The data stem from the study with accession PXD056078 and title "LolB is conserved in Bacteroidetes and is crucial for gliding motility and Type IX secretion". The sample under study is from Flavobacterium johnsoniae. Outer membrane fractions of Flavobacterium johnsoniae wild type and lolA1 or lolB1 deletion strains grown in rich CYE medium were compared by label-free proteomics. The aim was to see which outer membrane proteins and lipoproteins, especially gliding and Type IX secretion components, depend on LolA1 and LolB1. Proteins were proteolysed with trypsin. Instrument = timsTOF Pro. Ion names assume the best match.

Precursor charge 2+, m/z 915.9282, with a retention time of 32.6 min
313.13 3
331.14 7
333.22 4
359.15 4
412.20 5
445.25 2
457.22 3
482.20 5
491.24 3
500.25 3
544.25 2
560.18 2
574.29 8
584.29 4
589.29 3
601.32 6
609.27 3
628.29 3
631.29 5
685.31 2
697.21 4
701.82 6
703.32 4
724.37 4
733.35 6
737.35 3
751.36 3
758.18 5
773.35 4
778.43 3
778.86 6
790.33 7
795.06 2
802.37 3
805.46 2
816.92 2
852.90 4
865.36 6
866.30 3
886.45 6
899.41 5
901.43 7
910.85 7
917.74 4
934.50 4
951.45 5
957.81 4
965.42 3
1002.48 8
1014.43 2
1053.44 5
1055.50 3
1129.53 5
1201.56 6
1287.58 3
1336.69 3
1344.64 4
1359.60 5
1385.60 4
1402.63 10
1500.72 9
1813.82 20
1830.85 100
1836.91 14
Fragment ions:
* 445.25 = y_4
* 574.29 = y_5 +E
* 737.35 = y_6 +Y
* 1129.53 = y_9 +QTY
* 1287.58 = y_11 +SA
* 1344.64 = y_12 +G
* 1500.72 = y_14 +VG
* 331.14 = b_3 +GWS
* 544.25 = b_6 +VGG
* 631.29 = b_7 +S
* 313.13 = b_3-H2O
* 412.20 = b_4-H2O
* 1830.85 = p
Candidate sequences:
- GWSVGGSAQTYYENGVR (high, 90%)
Modified residues: none | Formula: C80H115N23O27 | Precursor error: +4.7 ppm | Matched intensity: 39% | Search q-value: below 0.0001 | Source protein: RagB/SusD domain protein (Fjoh_2712, A5FGD1) | Position in protein: 366-382